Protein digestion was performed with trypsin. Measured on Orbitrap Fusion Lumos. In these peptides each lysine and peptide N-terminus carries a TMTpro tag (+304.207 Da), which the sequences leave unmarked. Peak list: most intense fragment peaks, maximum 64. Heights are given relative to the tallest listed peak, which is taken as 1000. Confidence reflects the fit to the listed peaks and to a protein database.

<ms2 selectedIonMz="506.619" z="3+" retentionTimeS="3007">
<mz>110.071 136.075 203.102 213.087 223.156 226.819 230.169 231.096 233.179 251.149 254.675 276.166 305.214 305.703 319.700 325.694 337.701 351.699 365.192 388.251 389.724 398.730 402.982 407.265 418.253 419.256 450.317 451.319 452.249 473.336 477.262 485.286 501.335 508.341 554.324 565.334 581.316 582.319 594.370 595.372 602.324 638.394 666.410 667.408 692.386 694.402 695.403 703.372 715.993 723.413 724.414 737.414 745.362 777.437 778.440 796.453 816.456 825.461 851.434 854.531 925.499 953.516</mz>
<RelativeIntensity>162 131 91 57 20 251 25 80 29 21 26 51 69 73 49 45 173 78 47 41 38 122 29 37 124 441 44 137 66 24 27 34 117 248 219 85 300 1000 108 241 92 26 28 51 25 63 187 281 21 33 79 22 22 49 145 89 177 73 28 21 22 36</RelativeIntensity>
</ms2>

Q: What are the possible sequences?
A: M[Oxidation]LHLTVEQAR, firm

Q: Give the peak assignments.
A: 602.324 is y_5; 703.372 is y_6; 816.456 is y_7; 953.516 is y_8; 477.262 is y_8(2+); 452.249 is b_1; 565.334 is b_2; 351.699 is b_3(2+); 501.335 is b_2-CH4SO; 638.394 is b_3-CH4SO; 485.286 is precursor-CH4SO(3+); 110.071 is immonium H; 305.214 is intact tag

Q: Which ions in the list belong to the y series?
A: y5, y6, y7 and y8.

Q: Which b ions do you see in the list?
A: b1, b2 and b3.

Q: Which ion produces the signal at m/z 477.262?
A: At m/z 477.262 the ion is y_8(2+), which denotes the last 8 residues (HLTVEQAR), charge 2+.

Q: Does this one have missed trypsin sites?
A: Count: 0.